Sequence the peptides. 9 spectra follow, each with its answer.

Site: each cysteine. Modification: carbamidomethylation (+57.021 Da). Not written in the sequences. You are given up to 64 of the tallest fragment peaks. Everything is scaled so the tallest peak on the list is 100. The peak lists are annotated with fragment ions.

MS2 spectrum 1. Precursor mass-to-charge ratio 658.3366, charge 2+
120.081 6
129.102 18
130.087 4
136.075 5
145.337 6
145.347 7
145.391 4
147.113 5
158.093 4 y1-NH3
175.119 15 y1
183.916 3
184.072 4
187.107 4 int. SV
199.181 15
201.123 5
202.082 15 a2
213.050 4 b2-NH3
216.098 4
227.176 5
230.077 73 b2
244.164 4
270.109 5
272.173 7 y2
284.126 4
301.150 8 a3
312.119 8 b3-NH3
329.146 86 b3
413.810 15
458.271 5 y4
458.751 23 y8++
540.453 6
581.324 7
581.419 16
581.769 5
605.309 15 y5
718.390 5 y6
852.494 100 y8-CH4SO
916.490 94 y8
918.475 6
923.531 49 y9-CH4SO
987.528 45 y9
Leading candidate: NDVAPTLM[Oxidation]SVPR [confident, 99%]
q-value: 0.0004

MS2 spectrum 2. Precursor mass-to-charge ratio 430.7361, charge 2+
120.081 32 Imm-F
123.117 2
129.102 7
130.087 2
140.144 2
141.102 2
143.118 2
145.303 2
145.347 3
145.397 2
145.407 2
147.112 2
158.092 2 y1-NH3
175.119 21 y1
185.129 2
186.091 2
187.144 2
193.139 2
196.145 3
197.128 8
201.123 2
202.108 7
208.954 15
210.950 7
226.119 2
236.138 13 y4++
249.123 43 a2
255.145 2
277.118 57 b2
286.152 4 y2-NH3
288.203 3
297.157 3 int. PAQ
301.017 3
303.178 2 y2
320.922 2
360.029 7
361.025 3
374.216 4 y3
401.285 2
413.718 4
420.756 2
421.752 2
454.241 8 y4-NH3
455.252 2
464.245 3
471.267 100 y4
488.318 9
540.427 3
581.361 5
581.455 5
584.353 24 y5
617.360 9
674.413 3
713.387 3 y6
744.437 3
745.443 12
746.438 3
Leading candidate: FEIPAQR [confident, 99%]
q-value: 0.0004

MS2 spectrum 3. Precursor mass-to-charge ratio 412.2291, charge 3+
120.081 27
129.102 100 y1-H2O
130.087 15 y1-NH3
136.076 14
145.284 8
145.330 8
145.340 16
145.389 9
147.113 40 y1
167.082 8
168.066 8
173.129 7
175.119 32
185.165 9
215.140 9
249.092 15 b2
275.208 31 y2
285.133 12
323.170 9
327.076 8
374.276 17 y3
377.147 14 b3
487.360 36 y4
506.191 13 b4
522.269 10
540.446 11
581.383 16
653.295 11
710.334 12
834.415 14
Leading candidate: TM[Oxidation]QELELVKK [confident, 99%]
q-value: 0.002

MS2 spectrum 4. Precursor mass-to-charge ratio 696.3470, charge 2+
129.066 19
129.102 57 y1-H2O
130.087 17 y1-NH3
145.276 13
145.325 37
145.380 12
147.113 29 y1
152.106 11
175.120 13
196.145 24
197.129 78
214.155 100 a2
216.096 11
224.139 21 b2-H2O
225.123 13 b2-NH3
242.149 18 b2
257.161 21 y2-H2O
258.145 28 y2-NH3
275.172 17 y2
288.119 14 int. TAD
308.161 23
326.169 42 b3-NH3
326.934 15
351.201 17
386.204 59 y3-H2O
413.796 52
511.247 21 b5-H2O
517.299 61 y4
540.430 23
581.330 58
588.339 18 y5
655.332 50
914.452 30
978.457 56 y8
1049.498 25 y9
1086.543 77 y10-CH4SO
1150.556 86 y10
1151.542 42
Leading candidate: QLTADM[Oxidation]QALEQK [confident, 99%]
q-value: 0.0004

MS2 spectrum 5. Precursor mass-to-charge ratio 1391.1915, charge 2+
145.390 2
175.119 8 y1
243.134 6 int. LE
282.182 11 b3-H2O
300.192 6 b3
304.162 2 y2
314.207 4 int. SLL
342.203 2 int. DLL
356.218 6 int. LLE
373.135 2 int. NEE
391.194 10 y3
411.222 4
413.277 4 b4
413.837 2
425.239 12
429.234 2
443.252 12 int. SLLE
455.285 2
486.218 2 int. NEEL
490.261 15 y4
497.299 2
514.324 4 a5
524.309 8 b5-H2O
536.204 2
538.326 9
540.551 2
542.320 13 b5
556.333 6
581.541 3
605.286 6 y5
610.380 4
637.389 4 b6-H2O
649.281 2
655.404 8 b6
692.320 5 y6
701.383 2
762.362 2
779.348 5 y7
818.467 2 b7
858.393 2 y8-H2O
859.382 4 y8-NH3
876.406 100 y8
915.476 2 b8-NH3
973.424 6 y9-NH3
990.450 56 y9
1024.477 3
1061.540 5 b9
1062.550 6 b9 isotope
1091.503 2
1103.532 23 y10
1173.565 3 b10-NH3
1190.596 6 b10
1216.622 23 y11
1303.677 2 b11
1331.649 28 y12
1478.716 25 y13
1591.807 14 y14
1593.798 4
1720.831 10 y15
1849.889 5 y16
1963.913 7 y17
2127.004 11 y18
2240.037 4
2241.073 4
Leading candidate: VSLLEIYNEELFDLLNPSSDVSER [confident, 99%]
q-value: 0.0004

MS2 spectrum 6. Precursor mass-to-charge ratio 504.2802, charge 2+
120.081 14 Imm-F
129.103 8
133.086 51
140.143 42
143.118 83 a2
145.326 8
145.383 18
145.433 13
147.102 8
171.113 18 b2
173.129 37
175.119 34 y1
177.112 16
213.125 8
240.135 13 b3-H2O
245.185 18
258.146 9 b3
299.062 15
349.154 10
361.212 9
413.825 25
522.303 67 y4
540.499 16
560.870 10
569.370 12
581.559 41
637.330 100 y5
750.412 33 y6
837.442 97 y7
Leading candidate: GLSLDSFLR [confident, 99%]
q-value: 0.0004

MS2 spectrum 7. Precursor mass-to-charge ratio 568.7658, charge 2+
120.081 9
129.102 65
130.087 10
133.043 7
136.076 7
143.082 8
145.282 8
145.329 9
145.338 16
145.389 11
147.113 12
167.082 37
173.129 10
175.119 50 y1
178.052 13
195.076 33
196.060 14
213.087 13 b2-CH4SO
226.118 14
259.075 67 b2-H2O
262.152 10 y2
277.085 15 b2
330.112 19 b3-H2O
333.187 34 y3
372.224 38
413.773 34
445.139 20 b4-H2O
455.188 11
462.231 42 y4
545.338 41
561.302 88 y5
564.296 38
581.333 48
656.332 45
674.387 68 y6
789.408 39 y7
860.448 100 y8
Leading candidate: EM[Oxidation]ADIVEASR [confident, 99%]
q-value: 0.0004

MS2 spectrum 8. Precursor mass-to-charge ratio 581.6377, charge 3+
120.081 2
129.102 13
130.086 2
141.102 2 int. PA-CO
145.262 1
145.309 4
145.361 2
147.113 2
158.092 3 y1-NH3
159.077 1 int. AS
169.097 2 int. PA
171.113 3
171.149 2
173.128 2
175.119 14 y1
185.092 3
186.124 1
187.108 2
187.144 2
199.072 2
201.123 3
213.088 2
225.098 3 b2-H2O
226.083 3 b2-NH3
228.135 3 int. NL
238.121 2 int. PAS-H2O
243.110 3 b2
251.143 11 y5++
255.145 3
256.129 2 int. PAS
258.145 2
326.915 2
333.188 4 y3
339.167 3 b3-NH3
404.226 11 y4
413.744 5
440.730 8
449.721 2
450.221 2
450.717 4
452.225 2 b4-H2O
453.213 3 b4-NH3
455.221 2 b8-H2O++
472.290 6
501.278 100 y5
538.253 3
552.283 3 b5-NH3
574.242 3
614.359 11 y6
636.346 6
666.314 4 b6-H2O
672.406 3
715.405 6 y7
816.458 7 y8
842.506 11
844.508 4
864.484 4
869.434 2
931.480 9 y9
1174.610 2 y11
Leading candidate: QNLNVDKDTTLPASAR [confident, 99%]
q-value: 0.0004

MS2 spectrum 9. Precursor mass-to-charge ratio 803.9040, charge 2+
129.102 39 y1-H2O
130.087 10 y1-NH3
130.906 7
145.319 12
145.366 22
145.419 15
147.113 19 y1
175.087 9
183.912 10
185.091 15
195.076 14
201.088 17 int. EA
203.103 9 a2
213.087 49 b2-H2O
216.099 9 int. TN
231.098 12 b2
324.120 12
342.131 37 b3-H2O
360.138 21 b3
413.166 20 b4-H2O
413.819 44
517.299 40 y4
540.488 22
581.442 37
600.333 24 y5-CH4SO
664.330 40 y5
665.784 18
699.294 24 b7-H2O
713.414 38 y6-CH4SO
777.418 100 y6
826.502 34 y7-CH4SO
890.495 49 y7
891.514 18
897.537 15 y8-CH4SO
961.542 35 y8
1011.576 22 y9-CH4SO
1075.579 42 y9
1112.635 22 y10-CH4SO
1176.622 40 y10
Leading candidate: ETEATNAILM[Oxidation]EQIK [confident, 99%]
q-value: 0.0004

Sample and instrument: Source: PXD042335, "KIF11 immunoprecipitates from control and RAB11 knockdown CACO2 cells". Source species: Homo sapiens. Sample details: strain: Caco2; material: cell lysate immunoprecipitate; genotype: control; treatment: anti-KIF11 immunoprecipitation. Digested with trypsin. Peptides were fragmented with HCD and the spectra were recorded on Q Exactive HF.